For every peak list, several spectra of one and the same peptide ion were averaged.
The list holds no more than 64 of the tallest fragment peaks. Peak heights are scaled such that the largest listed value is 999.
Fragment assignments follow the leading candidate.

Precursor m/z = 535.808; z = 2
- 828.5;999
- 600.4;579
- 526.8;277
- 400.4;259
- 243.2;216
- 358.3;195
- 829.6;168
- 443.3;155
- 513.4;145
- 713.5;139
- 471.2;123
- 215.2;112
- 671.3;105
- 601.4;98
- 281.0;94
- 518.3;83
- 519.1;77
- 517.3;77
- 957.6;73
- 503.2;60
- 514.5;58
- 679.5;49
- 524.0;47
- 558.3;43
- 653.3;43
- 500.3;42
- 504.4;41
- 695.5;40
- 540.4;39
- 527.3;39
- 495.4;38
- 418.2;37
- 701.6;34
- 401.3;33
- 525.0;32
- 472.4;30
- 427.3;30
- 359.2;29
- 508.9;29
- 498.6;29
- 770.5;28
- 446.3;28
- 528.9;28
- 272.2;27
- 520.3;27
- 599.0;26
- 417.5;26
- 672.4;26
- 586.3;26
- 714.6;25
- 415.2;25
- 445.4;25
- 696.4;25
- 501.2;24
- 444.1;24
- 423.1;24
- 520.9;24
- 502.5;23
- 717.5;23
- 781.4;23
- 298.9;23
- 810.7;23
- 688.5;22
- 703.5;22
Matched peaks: 400.4 y4, 513.4 y5, 600.4 y6, 713.5 y7, 828.5 y8, 957.6 y9, 243.2 b2, 358.3 b3, 471.2 b4, 558.3 b5, 671.3 b6, 495.4 y5-H2O, 695.5 y7-H2O, 540.4 b5-H2O, 653.3 b6-H2O, 215.2 a2, 443.3 a4, 526.8 precursor-H2O²⁺, 359.2 b3 13C, 401.3 y4 13C, 472.4 b4 13C, 514.5 y5 13C, 601.4 y6 13C, 672.4 b6 13C, 714.6 y7 13C, 829.6 y8 13C
Candidate: IEDISLPVGK
Confidence: very high, 99%
Lower-ranked matches: none in contention
Chemical formula: C48H83N11O16
Theoretical neutral mass: 1069.6019 Da
Explained intensity: 75%
Backbone bonds with an ion: 6 of 9
From protein: Ribosomal protein arginine N-methyltransferase rmt3 (rmt3, O13648)
Residues: 313-322
Protein's organism: Schizosaccharomyces pombe
Stretches of unproven order: P7-K10

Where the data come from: Origin (species): Schizosaccharomyces pombe. The experiment used CID for fragmentation. Fragment tolerance: 0.5 m/z.